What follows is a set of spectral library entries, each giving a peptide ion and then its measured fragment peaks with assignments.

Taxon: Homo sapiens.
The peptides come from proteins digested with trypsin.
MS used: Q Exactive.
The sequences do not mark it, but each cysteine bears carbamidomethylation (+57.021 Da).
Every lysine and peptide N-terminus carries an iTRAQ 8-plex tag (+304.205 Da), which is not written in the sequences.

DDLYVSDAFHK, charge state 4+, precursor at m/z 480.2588
110.072 / 0.41 [immonium H],
136.076 / 1.00 [immonium Y],
139.087 / 0.03,
141.093 / 0.06,
141.103 / 0.02,
143.100 / 0.09,
145.100 / 0.10,
145.110 / 0.05,
147.109 / 0.07,
149.117 / 0.02,
153.108 / 0.18,
156.077 / 0.05,
159.092 / 0.02,
159.104 / 0.02,
160.088 / 0.04,
161.111 / 0.04,
162.095 / 0.05,
163.098 / 0.05,
163.111 / 0.05,
175.119 / 0.04,
191.118 / 0.03,
201.123 / 0.02,
201.183 / 0.21,
203.066 / 0.10 [internal SD],
203.184 / 0.09,
205.191 / 0.04,
219.193 / 0.14,
221.194 / 0.05,
223.200 / 0.03,
235.144 / 0.14,
274.103 / 0.13 [internal SDA],
284.123 / 0.03 [internal VSD-H2O],
285.134 / 0.04 [internal FH],
285.686 / 0.03,
294.691 / 0.34 [y2^2+],
302.135 / 0.05 [internal VSD],
305.208 / 0.08 [cleaved tag],
323.220 / 0.05,
368.224 / 0.05 [y3^2+],
370.192 / 0.03,
373.173 / 0.02,
403.744 / 0.05 [y4^2+],
418.293 / 0.03,
420.236 / 0.24 [b1],
440.278 / 0.02,
442.268 / 0.03,
450.312 / 0.02,
451.315 / 0.41 [y1],
461.249 / 0.02,
486.283 / 0.03,
495.766 / 0.02 [y6-H2O^2+],
504.773 / 0.14 [y6^2+],
517.254 / 0.03 [b2-H2O],
530.237 / 0.02,
534.262 / 0.05,
535.263 / 0.93 [b2],
554.308 / 0.07 [y7^2+],
588.374 / 0.20 [y2],
620.352 / 0.06 [a3],
648.347 / 0.29 [b3],
735.442 / 0.04 [y3],
783.415 / 0.03 [a4],
811.408 / 0.05 [b4],
1008.532 / 0.02 [y6]
Chance of being right: 99%

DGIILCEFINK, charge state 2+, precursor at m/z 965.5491
101.072 / 0.10,
102.055 / 0.08 [immonium E],
110.072 / 1.00,
126.055 / 0.07,
129.102 / 0.07,
133.043 / 0.06 [immonium C(cam)],
136.076 / 0.14,
138.055 / 0.13,
139.087 / 0.14,
141.093 / 0.34,
141.102 / 0.11,
143.100 / 0.40,
145.100 / 0.31,
145.109 / 0.20,
147.109 / 0.37,
149.116 / 0.08,
157.097 / 0.10,
159.092 / 0.24,
159.104 / 0.16,
160.087 / 0.12,
161.111 / 0.14,
162.094 / 0.14,
163.098 / 0.28,
163.111 / 0.12,
175.119 / 0.09,
188.110 / 0.07,
197.129 / 0.07,
201.183 / 0.98,
203.184 / 0.65,
205.191 / 0.21,
213.086 / 0.06,
219.193 / 0.53,
221.194 / 0.27,
223.200 / 0.11,
227.102 / 0.08,
259.093 / 0.09,
266.124 / 0.06,
305.209 / 0.27 [cleaved tag],
322.235 / 0.08,
323.219 / 0.10,
356.704 / 0.07,
374.230 / 0.09,
390.298 / 0.07,
404.277 / 0.10,
418.294 / 0.26,
420.236 / 0.59 [b1],
451.316 / 0.60 [y1],
461.300 / 0.06,
465.238 / 0.12,
477.259 / 0.36 [b2],
533.321 / 0.11,
560.366 / 0.07,
562.346 / 0.33 [a3],
565.356 / 0.19 [y2],
590.343 / 0.48 [b3],
703.426 / 0.36 [b4],
816.515 / 0.13 [b5],
976.534 / 0.07 [b6],
1092.549 / 0.13,
1105.568 / 0.11 [b7],
1252.639 / 0.07 [b8],
1278.617 / 0.07,
1625.859 / 0.07,
1626.838 / 0.06
Chance of being right: 99%

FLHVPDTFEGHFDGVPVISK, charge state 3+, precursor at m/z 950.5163
110.072 / 1.00 [immonium H],
136.076 / 0.14,
138.056 / 0.09,
139.087 / 0.12,
141.093 / 0.18,
141.102 / 0.12,
143.100 / 0.24,
145.100 / 0.33,
145.110 / 0.12,
147.109 / 0.21,
149.116 / 0.10,
157.097 / 0.06 [internal GV],
159.104 / 0.07,
160.088 / 0.10,
161.111 / 0.08,
162.094 / 0.11,
163.098 / 0.18,
163.111 / 0.10,
167.093 / 0.07 [internal GH-CO],
169.134 / 0.14 [internal VP-CO],
175.119 / 0.14,
185.092 / 0.07 [internal PD-CO],
195.089 / 0.08 [internal GH],
197.128 / 0.14 [internal VP],
201.183 / 0.69,
203.184 / 0.24,
205.190 / 0.17,
213.087 / 0.06 [internal PD],
219.193 / 0.42,
221.194 / 0.14,
223.201 / 0.08,
255.086 / 0.08,
285.133 / 0.06 [internal HF],
305.210 / 0.21 [cleaved tag],
323.221 / 0.11,
404.278 / 0.11,
418.293 / 0.07,
420.237 / 0.06,
424.282 / 0.13 [y5^2+],
451.316 / 0.37 [y1],
452.276 / 0.45 [b1],
537.364 / 0.08 [a2],
538.347 / 0.31 [y2],
565.362 / 0.29 [b2],
636.358 / 0.06,
651.435 / 0.18 [y3],
667.390 / 0.06,
674.427 / 0.19 [a3],
695.872 / 0.06 [b9^2+],
702.421 / 0.55 [b3],
724.384 / 0.08 [b10^2+],
756.333 / 0.09,
773.498 / 0.10 [a4],
778.907 / 0.11,
784.322 / 0.06,
793.408 / 0.06,
801.490 / 0.39 [b4],
847.553 / 0.53 [y5],
923.955 / 0.08 [b13^2+],
952.471 / 0.12 [b14^2+],
988.008 / 0.06,
1013.563 / 0.07 [b6],
1202.512 / 0.07,
1447.734 / 0.09 [b10]
Chance of being right: 99%